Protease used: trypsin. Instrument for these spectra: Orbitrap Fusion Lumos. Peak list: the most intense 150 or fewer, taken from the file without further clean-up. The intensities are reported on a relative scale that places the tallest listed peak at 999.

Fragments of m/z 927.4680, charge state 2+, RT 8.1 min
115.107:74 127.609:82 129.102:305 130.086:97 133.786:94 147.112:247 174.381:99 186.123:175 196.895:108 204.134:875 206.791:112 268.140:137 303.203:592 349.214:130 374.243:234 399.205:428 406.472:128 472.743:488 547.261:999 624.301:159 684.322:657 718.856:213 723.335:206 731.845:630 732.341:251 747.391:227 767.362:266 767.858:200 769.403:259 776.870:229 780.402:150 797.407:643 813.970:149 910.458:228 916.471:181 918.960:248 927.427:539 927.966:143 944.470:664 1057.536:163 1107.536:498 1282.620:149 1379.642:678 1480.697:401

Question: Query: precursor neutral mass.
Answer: Neutral mass: 1852.921 Da; formula: (m/z − 1.00728) × 2.

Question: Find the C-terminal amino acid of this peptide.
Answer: Residue: lysine (K).

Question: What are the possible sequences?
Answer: QRFDHIFYTGNTAVGK
Conf.: 98%
Not ruled out: none found

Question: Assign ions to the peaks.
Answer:
y1-H2O: 129.102
y1-NH3: 130.086
y1: 147.112
y2-H2O: 186.123
y2: 204.134
b2-NH3: 268.140
y3: 303.203
y4: 374.243
b4: 547.261
b10-H2O++: 624.301
b5: 684.322
b12-H2O++: 731.845
b12-H2O++ iso1: 732.341
y8: 747.391
b13-H2O++: 767.362
b13-H2O++ iso1: 767.858
y14-NH3++: 776.870
b6: 797.407
y9: 910.458
a7: 916.471
precursor-NH3++: 918.960
b7: 944.470
y10: 1057.536
b8: 1107.536
b11: 1379.642
b12: 1480.697

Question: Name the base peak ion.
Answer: The ion at m/z 547.261 is b4, corresponding to the first 4 residues (QRFD), charge 1+.

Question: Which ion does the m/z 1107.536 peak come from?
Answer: At m/z 1107.536 the ion is b8, which denotes the first 8 residues (QRFDHIFY), charge 1+.

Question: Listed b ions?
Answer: b4, b5, b6, b7, b8, b11 and b12.

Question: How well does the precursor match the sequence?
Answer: Error in ppm: -0.3 (calculated m/z 927.4683).